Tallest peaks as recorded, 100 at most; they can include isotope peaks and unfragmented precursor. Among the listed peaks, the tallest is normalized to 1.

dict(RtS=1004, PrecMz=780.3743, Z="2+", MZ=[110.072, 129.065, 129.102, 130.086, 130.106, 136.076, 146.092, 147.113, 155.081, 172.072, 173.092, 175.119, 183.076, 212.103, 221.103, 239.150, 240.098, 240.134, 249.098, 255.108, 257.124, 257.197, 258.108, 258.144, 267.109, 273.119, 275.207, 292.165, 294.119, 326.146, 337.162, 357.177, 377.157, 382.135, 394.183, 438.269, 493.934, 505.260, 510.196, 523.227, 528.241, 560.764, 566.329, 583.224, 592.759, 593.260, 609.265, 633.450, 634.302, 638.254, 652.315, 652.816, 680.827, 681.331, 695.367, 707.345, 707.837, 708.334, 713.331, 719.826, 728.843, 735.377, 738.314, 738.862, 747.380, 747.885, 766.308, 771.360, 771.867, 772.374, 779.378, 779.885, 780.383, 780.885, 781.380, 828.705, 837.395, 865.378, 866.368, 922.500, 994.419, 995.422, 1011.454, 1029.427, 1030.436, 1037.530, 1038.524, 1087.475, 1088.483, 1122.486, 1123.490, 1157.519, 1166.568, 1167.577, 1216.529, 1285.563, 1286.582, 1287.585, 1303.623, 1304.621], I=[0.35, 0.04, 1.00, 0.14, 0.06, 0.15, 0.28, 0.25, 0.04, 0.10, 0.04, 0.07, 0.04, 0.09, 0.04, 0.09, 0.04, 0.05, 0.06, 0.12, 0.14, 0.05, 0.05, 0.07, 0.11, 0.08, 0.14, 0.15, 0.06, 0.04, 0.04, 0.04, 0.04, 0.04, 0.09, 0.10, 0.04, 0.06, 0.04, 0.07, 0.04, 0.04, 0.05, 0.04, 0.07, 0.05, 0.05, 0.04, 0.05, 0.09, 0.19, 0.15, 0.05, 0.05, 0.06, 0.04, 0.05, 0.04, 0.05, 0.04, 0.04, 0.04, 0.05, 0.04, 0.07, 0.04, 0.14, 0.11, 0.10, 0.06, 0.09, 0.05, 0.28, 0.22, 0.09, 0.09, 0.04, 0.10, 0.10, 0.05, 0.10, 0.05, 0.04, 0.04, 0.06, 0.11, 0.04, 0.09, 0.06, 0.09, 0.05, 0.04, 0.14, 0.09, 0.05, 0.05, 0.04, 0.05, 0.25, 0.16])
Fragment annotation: y1 = 147.113, y2 = 275.207, y3 = 438.269, y4 = 566.329, y5 = 695.367, y7 = 922.500, y8 = 1037.530, y9 = 1166.568, y10 = 1303.623, y10^2 = 652.315, b1 = 129.065, b2 = 257.124, b3 = 394.183, b4 = 523.227, b5 = 638.254, b6 = 766.308, b7 = 865.378, b8 = 994.419, b9 = 1122.486, y1-18 = 129.102, y1-17 = 130.086, y2-18 = 257.197, y10-17 = 1286.582, y11-18^2 = 707.345, y11-17^2 = 707.837, b2-17 = 240.098, b3-17 = 377.157, a6 = 738.314, p-18^2 = 771.360, internal-HE-18 = 249.098, internal-EQ = 258.108, internal-HE = 267.109, internal-YK = 292.165, internal-QVE = 357.177, internal-HED = 382.135, internal-QHED = 510.196, Imm-H = 110.072, Imm-Y = 136.076, y1-18 iso1 = 130.106, y10^2 iso1 = 652.816, y11-17^2 iso1 = 708.334, p-18^2 iso1 = 771.867, p-18^2 iso2 = 772.374, b8 iso1 = 995.422, y8 iso1 = 1038.524, b9 iso1 = 1123.490, y9 iso1 = 1167.577, y10-17 iso1 = 1287.585, y10 iso1 = 1304.621
First choice: (+57.02)-AQHEDQVEQYKK (80%)

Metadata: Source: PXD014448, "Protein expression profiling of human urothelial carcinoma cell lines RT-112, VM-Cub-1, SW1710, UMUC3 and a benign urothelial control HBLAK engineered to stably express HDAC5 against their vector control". Source species: Homo sapiens. Sample details: strain: VM-CUB-1; material: cultured cells; genotype: empty vector control; health: urothelial carcinoma; medium: DMEM GlutaMAX with 10% fetal calf serum. Proteins were digested with trypsin. Instrument = Q Exactive; fragmentation = HCD.